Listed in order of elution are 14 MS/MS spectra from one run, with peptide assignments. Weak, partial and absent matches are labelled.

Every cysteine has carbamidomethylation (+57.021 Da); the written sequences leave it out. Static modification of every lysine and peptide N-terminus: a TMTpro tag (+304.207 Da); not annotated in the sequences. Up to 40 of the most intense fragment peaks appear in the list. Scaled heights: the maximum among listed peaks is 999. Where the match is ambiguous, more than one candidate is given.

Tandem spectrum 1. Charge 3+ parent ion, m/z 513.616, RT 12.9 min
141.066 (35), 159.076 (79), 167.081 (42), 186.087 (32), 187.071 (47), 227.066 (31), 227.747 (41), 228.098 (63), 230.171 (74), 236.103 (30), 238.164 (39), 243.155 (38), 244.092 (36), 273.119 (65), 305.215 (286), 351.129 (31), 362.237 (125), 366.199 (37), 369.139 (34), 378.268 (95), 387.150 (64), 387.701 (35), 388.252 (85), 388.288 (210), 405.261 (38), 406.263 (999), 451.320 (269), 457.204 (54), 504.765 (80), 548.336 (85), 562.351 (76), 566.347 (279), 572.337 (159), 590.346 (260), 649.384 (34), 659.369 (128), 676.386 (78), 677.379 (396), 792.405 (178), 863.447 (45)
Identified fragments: nothing assigned
Peptide: none found
Observed mass: 1537.826 Da

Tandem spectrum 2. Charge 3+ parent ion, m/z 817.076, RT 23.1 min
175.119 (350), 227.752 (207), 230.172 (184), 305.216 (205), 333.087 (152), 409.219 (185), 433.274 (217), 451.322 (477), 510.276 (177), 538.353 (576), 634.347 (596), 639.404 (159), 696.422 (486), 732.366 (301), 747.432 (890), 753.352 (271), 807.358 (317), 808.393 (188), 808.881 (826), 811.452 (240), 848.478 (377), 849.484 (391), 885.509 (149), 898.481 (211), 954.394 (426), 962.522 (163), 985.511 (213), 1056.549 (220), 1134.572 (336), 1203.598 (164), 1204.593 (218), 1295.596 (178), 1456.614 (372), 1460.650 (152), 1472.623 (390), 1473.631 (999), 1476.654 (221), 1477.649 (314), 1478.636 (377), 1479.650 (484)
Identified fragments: [(451.322, "y1 +K"), (538.353, "y2 +S"), (639.404, "y3 +T"), (696.422, "y4 +G"), (811.452, "y5 +D"), (898.481, "y6 +S"), (985.511, "y7 +S"), (1056.549, "y8 +A"), (433.274, "b1 +Q"), (634.347, "b3 +SN"), (747.432, "b4 +L"), (848.478, "b5 +T"), (962.522, "b6 +N"), (1134.572, "b8 +GD"), (333.087, "internal GDC"), (305.216, "cleaved tag"), (849.484, "b5+i")]
Peptide: QSNLTNGDCVASSDGTSK (99%)
Modifications: only the fixed ones
Theoretical neutral mass: 2448.2048 Da
Bonds covered: 14 of 17
Protein's organism: Homo sapiens
Observed mass: 2448.206 Da

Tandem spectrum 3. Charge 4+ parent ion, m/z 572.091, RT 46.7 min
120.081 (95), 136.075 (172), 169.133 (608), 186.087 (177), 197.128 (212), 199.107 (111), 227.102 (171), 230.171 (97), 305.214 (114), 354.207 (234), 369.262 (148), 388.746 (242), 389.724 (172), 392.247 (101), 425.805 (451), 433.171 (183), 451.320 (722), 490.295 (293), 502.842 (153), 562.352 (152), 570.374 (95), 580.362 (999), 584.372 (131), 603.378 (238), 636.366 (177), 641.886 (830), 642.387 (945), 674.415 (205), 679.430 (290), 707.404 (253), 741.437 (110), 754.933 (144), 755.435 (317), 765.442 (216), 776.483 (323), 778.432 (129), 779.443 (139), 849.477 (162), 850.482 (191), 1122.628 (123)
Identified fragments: [(451.320, "y1 +K"), (580.362, "y2 +E"), (679.430, "y3 +V"), (776.483, "y4 +P"), (388.746, "y4^2"), (369.262, "b1^2 +K"), (425.805, "b2^2 +I"), (502.842, "b4^2 +PG"), (584.372, "b5^2 +Y"), (641.886, "b6^2 +D"), (754.933, "b8^2 +PE"), (562.352, "y2-H2O"), (169.133, "internal PV-CO"), (197.128, "internal PV"), (199.107, "internal PE-CO"), (227.102, "internal PE"), (433.171, "internal PGYD"), (136.075, "Y immonium"), (305.214, "cleaved tag"), (642.387, "b6^2+i"), (755.435, "b8^2+i")]
Peptide: KIPGYDPEPVEK via the M+1 peak (99%)
Modifications: only the fixed ones
Theoretical neutral mass: 2283.3296 Da
Bonds covered: 9 of 11
Protein's organism: Homo sapiens
Observed mass: 2284.335 Da (M+1 peak)

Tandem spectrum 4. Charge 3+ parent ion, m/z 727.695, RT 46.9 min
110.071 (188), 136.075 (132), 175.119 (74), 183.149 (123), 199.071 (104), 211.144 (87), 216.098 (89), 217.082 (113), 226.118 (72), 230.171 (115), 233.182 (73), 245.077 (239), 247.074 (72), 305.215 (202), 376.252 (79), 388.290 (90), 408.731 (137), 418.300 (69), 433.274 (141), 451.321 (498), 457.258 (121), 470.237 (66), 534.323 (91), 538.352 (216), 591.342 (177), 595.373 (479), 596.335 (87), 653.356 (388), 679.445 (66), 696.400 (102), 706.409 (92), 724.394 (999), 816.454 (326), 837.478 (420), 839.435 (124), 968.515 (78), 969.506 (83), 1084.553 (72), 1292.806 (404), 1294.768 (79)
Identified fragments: [(451.321, "y1 +K"), (538.352, "y2 +S"), (595.373, "y3 +G"), (839.435, "y5 +DE"), (433.274, "b2 +GA"), (596.335, "b3 +Y"), (653.356, "b4 +G"), (724.394, "b5 +A"), (837.478, "b6 +L"), (968.515, "b7 +M"), (706.409, "y4-H2O"), (696.400, "a5"), (217.082, "internal DE-CO"), (245.077, "internal DE"), (247.074, "internal MD"), (136.075, "Y immonium"), (305.215, "cleaved tag")]
Peptide: GAYGALMDEEDEGSK via the M+1 peak (99%)
Modifications: only the fixed ones
Theoretical neutral mass: 2179.0600 Da
Bonds covered: 10 of 14
Observed mass: 2180.063 Da (M+1 peak)

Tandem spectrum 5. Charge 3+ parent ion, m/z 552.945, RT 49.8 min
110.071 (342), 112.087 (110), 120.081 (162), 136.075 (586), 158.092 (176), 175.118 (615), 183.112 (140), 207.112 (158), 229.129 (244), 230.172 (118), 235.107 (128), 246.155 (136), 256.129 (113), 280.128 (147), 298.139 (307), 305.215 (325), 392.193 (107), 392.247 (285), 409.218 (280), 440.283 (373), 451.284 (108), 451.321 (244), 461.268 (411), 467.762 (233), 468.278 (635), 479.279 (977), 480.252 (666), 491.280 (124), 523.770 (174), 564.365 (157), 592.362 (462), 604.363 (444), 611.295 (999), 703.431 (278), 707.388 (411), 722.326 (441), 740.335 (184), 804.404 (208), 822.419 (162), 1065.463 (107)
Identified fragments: [(175.118, "y1 +R"), (246.155, "y2 +A"), (409.218, "y3 +Y"), (480.252, "y4 +A"), (611.295, "y5 +M"), (740.335, "y6 +E"), (1065.463, "y9 +DN[-17.0265]I"), (392.247, "b1 +S"), (479.279, "b2 +S"), (592.362, "b3 +L"), (707.388, "b4 +D"), (804.404, "b5 +N[-17.0265]"), (158.092, "y1-NH3"), (229.129, "y2-NH3"), (392.193, "y3-NH3"), (722.326, "y6-H2O"), (461.268, "b2-H2O"), (451.284, "a2"), (564.365, "a3"), (207.112, "internal AY-CO"), (235.107, "internal AY"), (112.087, "R-NH3 immonium"), (136.075, "Y immonium"), (305.215, "cleaved tag")]
Peptide: SSLDN[-17.0265]IEMAYAR (75%)
Observed mass: 1655.813 Da

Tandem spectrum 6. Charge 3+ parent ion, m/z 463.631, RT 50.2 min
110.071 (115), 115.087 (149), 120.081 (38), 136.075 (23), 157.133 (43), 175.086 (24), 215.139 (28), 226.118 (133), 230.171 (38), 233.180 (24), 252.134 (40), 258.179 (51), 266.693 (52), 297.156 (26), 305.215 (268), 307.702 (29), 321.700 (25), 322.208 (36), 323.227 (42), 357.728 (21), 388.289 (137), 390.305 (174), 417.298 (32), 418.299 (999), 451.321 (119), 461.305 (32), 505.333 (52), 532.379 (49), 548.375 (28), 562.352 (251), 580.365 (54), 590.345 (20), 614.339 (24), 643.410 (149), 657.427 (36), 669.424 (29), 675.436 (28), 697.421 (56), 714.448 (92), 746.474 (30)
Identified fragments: [(451.321, "y1 +K"), (562.352, "y2 +E[-18.0106]"), (675.436, "y3 +L"), (746.474, "y4 +A"), (418.299, "b1 +I"), (643.410, "b3 +PQ"), (714.448, "b4 +A"), (657.427, "y3-H2O"), (697.421, "b4-NH3"), (390.305, "a1"), (226.118, "internal PQ"), (297.156, "internal PQA"), (305.215, "cleaved tag")]
Peptide: IPQALE[-18.0106]K (75%)
Observed mass: 1387.871 Da

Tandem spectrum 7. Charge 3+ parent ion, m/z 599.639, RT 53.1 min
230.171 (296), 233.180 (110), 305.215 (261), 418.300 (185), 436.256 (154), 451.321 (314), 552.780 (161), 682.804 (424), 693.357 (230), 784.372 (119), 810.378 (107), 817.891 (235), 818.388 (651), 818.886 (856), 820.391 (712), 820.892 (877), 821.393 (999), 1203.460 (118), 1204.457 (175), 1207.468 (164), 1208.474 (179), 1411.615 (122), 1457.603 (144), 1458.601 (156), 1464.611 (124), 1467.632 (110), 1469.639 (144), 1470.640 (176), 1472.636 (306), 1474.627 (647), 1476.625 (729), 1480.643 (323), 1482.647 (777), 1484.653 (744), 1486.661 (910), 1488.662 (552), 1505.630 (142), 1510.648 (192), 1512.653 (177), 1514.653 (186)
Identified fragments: nothing assigned
Peptide: no peptide assigned
Observed mass: 1795.895 Da

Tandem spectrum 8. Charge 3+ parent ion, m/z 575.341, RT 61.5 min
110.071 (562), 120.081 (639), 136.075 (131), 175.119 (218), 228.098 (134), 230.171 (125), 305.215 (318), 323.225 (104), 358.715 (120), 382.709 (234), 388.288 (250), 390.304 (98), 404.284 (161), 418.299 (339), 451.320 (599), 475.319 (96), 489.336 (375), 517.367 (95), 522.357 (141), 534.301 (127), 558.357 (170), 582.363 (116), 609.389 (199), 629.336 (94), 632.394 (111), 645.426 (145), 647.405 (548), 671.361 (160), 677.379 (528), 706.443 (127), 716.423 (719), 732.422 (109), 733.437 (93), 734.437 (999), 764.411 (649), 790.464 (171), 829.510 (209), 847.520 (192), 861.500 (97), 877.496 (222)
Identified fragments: [(451.320, "y1 +K"), (764.411, "y4 +DT[-18.0106]D"), (382.709, "y4^2"), (877.496, "y5 +L"), (418.299, "b1 +L"), (489.336, "b2 +A"), (647.405, "b4 +SA"), (734.437, "b5 +S"), (847.520, "b6 +L"), (558.357, "b3-H2O"), (716.423, "b5-H2O"), (829.510, "b6-H2O"), (390.304, "a1"), (706.443, "a5"), (305.215, "cleaved tag")]
Peptide: LASASLLDT[-18.0106]DK (50%); alternatively LASASLLDTD[-18.0106]K (20%); alternatively LASASLLD[-18.0106]TDK (20%)
The site of the modification is ambiguous.
Protein's organism: Homo sapiens
Observed mass: 1723.001 Da

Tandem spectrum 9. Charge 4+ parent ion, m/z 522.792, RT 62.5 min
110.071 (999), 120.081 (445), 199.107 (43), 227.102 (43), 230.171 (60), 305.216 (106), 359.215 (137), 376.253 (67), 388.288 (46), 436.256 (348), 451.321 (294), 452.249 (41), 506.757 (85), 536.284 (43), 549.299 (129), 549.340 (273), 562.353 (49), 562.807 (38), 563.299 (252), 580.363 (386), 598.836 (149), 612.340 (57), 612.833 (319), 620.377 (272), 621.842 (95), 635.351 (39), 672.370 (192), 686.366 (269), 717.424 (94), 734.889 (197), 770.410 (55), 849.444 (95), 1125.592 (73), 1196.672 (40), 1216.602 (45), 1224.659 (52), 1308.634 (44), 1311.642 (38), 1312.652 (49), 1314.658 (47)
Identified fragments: [(451.321, "y1 +K"), (580.363, "y2 +E"), (359.215, "y3^2 +H"), (686.366, "y9^2"), (734.889, "y10^2 +P"), (770.410, "y11^2 +A"), (436.256, "b1 +M"), (549.340, "b2 +I"), (620.377, "b3 +A"), (717.424, "b4 +P"), (1125.592, "b8"), (1224.659, "b9 +V"), (562.353, "y2-H2O"), (1196.672, "a9"), (110.071, "H immonium"), (120.081, "F immonium"), (305.216, "cleaved tag")]
Peptide: MIAPEGSLVFHEK and a sodium ion in place of a proton (+21.982 Da), position not fixed by the fragments (90%)
Protein's organism: Homo sapiens
Observed mass: 2087.139 Da

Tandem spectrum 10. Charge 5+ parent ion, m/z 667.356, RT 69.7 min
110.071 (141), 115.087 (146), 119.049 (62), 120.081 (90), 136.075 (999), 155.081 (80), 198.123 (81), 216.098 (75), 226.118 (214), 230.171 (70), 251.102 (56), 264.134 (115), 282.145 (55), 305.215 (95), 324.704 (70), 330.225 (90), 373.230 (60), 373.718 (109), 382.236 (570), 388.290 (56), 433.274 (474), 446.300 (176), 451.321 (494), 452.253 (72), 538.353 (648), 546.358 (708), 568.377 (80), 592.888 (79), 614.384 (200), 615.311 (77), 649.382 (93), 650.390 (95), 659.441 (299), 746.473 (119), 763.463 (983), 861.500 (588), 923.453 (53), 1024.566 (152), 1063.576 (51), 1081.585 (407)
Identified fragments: [(451.321, "y1 +K"), (538.353, "y2 +S"), (763.463, "y4 +PQ"), (382.236, "y4^2"), (433.274, "b1 +Q"), (546.358, "b2 +L"), (659.441, "b3 +L"), (746.473, "b4 +S"), (861.500, "b5 +D"), (1024.566, "b6 +Y"), (1081.585, "b7 +G"), (649.382, "y3-NH3"), (324.704, "y3-H2O^2"), (373.230, "y4-H2O^2"), (373.718, "y4-NH3^2"), (1063.576, "b7-H2O"), (155.081, "internal GP"), (198.123, "internal PQ-CO"), (216.098, "internal SQ"), (226.118, "internal PQ"), (264.134, "internal PPS-H2O"), (282.145, "internal PPS"), (452.253, "internal PPSLG"), (615.311, "internal PPSLGY"), (136.075, "Y immonium"), (305.215, "cleaved tag"), (650.390, "y3-NH3+i")]
Peptide: QLLSDYGPPSLGYTQGTGNSQVPQSK via the M+2 peak (85%)
Modifications: only the fixed ones
Theoretical neutral mass: 3329.7389 Da
Bonds covered: 10 of 25
Protein's organism: Homo sapiens
Observed mass: 3331.744 Da (M+2 peak)

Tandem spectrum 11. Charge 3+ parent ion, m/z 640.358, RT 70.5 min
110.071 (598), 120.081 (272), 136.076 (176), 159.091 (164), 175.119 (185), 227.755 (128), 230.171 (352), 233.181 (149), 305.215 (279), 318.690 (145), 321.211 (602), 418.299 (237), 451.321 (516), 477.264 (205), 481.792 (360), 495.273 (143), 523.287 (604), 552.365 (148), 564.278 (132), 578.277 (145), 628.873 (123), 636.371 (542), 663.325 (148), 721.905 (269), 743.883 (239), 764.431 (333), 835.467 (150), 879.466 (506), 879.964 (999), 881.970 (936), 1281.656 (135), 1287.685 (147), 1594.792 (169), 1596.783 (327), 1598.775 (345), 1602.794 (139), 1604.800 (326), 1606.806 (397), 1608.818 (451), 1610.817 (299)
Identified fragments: [(451.321, "y1 +K"), (552.365, "y2 +T"), (628.873, "y8^2"), (721.905, "y10^2 +GE"), (477.264, "b2 +GD"), (663.325, "b4 +GE"), (305.215, "cleaved tag")]
Peptide: GDGEVLEEIVTK with a sodium ion in place of a proton (+21.982 Da) (unlocalised) (40%)
Observed mass: 1918.052 Da

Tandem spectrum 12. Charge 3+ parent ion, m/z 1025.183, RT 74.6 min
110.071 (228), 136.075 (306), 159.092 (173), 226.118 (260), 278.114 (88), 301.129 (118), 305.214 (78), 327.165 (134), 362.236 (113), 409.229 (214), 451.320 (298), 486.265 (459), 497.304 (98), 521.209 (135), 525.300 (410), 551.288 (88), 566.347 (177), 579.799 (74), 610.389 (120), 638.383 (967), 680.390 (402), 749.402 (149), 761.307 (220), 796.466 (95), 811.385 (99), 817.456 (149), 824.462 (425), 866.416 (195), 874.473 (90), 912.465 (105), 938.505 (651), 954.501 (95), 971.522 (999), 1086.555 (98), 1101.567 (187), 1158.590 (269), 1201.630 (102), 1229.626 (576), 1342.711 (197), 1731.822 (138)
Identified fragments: [(451.320, "y1 +K"), (566.347, "y2 +D"), (680.390, "y3 +N"), (817.456, "y4 +H"), (409.229, "y4^2"), (874.473, "y5 +G"), (971.522, "y6 +P"), (486.265, "y6^2"), (1086.555, "y7 +D"), (1731.822, "y12"), (866.416, "y12^2"), (362.236, "b1 +G"), (525.300, "b2 +Y"), (638.383, "b3 +I"), (824.462, "b4 +W"), (938.505, "b5 +N"), (1101.567, "b6 +Y"), (1158.590, "b7 +G"), (1229.626, "b8 +A"), (1342.711, "b9 +I"), (954.501, "y6-NH3"), (497.304, "a2"), (610.389, "a3"), (796.466, "a4"), (1201.630, "a8"), (226.118, "internal PQ"), (278.114, "internal NY"), (301.129, "internal WN"), (327.165, "internal PQT"), (521.209, "internal PGHND"), (761.307, "internal PQTW[+3.9949]ED"), (110.071, "H immonium"), (136.075, "Y immonium"), (159.092, "W immonium"), (305.214, "cleaved tag")]
Peptide: GYIWNYGAIPQTW[+3.9949]EDPGHNDK (80%)
Observed mass: 3072.527 Da

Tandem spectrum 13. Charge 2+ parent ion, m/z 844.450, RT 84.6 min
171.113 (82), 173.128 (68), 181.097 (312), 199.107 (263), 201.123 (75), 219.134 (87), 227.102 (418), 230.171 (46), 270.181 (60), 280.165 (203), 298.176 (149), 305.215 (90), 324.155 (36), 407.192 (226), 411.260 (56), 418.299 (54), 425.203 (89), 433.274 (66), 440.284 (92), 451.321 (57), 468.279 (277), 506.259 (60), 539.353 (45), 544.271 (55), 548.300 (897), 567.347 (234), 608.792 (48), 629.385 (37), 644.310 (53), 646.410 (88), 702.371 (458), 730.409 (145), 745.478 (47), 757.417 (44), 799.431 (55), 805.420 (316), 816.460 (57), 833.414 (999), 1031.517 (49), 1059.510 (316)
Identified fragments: [(219.134, "y2 +SL"), (629.385, "y6"), (433.274, "b2 +GA"), (548.300, "b3 +D"), (702.371, "b5 +PG"), (833.414, "b6 +M"), (1059.510, "b8 +PE"), (201.123, "y2-H2O"), (805.420, "a6"), (1031.517, "a8"), (171.113, "internal PT-CO"), (181.097, "internal PT-H2O"), (199.107, "internal PT"), (227.102, "internal PE"), (280.165, "internal PTV-H2O"), (298.176, "internal PTV"), (324.155, "internal PEP"), (411.260, "internal PTVL"), (425.203, "internal PEPT"), (305.215, "cleaved tag")]
Peptide: GADPGMPEPTVLSL (75%)
Observed mass: 1686.885 Da

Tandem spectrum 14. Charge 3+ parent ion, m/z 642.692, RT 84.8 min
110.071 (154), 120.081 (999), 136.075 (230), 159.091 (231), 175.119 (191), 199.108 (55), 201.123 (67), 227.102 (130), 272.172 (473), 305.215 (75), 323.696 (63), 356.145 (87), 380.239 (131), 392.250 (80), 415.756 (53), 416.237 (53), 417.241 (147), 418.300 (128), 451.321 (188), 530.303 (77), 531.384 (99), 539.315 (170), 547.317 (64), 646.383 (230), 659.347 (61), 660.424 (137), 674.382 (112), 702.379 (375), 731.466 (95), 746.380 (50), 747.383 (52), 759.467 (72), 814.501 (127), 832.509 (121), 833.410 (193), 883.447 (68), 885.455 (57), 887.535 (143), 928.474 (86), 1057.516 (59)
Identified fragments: [(175.119, "y1 +R"), (530.303, "y5"), (659.347, "y6 +E"), (746.380, "y7 +S"), (833.410, "y8 +S"), (418.300, "b1 +L"), (531.384, "b2 +L"), (660.424, "b3 +E"), (731.466, "b4 +A"), (832.509, "b5 +T"), (814.501, "b5-H2O"), (120.081, "F immonium"), (305.215, "cleaved tag"), (747.383, "y7+i")]
Peptide: LLEATFLSSEAANVR via the M+1 peak (99%)
Modifications: only the fixed ones
Theoretical neutral mass: 1924.0590 Da
Bonds covered: 10 of 14
Protein's organism: Homo sapiens
Observed mass: 1925.054 Da (M+1 peak)

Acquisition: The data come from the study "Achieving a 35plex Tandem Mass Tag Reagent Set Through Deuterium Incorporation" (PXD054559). In terms of species, the sample is from Homo sapiens. The sample: material: cells. Digestion protease: trypsin. Fragmentation was carried out by HCD.